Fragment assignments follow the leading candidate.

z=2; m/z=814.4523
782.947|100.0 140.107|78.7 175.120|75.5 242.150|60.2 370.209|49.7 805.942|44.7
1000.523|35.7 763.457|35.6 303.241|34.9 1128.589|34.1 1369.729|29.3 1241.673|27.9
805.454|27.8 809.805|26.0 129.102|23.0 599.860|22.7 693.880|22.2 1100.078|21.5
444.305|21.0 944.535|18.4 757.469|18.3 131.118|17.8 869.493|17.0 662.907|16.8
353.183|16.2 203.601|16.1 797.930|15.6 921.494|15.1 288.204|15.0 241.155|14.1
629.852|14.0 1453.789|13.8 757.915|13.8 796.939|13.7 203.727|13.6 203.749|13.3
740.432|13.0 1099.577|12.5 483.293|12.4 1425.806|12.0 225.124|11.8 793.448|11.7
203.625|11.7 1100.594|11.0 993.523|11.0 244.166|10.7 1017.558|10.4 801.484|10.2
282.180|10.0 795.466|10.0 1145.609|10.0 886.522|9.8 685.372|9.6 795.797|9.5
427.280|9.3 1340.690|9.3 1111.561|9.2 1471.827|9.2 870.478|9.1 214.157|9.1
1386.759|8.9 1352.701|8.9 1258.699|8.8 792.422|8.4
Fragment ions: 175.12 y(1) | 214.16 a(2) | 225.12 b(2)-NH3 | 242.15 b(2) | 288.20 y(2) | 353.18 b(3)-NH3 | 370.21 b(3) | 427.28 y(3)-NH3 | 444.31 y(3) | 483.29 b(4) | 629.85 y(9)++ | 685.37 y(10)-NH3++ | 693.88 y(10)++ | 740.43 y(5)-NH3 | 757.47 y(5) | 757.92 y(11)++ | 805.45 p-H2O++ | 805.94 p-NH3++ | 869.49 y(6)-NH3 | 886.52 y(6) | 1000.52 y(7)-NH3 | 1017.56 y(7) | 1128.59 y(8)-NH3 | 1145.61 y(8) | 1241.67 y(9)-NH3 | 1258.70 y(9) | 1340.69 b(10) | 1369.73 y(10)-NH3 | 1386.76 y(10) | 1453.79 b(11)
Leading candidate: LQQLQMEK(prop)ERLR
Certainty: 0.90
Competing matches: n/a
Molecular formula: C69H122N22O21S | Precursor mass error: +1.5 ppm | Matched intensity: 50% | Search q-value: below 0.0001 | Protein match: Transcriptional coactivator YAP1 (YAP1, P46937) | Protein positions: 308-319 | Species: Homo sapiens | Order not shown by the fragments: K8-E9

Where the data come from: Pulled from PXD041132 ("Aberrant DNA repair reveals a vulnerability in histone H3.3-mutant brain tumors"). The sample was obtained from Homo sapiens. Sample details: strain: U2OS; material: cells (histone gel bands from total extract). Protease for the digest: trypsin. The fragmentation method was HCD, and the measurements were made on Q Exactive HF.